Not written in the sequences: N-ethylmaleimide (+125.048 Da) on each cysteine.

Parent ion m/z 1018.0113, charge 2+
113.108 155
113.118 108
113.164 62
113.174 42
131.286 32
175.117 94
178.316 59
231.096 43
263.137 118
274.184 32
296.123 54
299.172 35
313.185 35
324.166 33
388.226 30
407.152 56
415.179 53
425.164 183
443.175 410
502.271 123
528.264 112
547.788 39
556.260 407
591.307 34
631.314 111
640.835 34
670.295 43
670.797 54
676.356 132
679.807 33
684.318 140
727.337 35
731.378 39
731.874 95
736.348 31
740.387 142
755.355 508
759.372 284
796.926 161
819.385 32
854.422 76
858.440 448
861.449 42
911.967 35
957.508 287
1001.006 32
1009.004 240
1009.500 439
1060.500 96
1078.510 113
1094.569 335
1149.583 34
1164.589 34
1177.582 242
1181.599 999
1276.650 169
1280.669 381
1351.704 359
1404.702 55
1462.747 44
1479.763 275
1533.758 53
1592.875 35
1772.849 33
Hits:
1. (pyro)-QTTEIQAVSHVVQENNVR	firm, 99%
Modified residues: cyclisation to pyroglutamate on the N-terminus
Formula: C85H139N27O31
Theoretical neutral mass: 2034.0130 Da
Precursor mass error: -2.4 ppm
Matched intensity: 89%
Bonds covered: 16 of 17
Measured neutral mass: 2034.008 Da
Stretches of unproven order: Q1-T2
Peak identities: y1 (175.12), internal-TE (231.10), y2 (274.18), b3-H2O (296.12), internal-QAV (299.17), internal-IQA (313.19), internal-VSH (324.17), y3 (388.23), a4 (415.18), b4-H2O (425.16), b4 (443.18), y4 (502.27), a5 (528.26), y9++ (547.79), b5 (556.26), y10++ (591.31), y5 (631.31), y11++ (640.84), y12++ (676.36), b6 (684.32), y13-H2O++ (731.38), y13-NH3++ (731.87), y13++ (740.39), b7 (755.36), y6 (759.37), y14++ (796.93), b8 (854.42), y7 (858.44), y15++ (861.45), y16++ (911.97), y8 (957.51), p-H2O++ (1009.00), p-NH3++ (1009.50), b10-H2O (1060.50), b10 (1078.51), y9 (1094.57), a11 (1149.58), b11 (1177.58), y10 (1181.60), b12 (1276.65), y11 (1280.67), y12 (1351.70), b13 (1404.70), y13-NH3 (1462.75), y13 (1479.76), b14 (1533.76)

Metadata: The study covers Yarrowia lipolytica and Rhodotorula toruloides. Proteins were cut into peptides with trypsin. Fragmentation | HCD.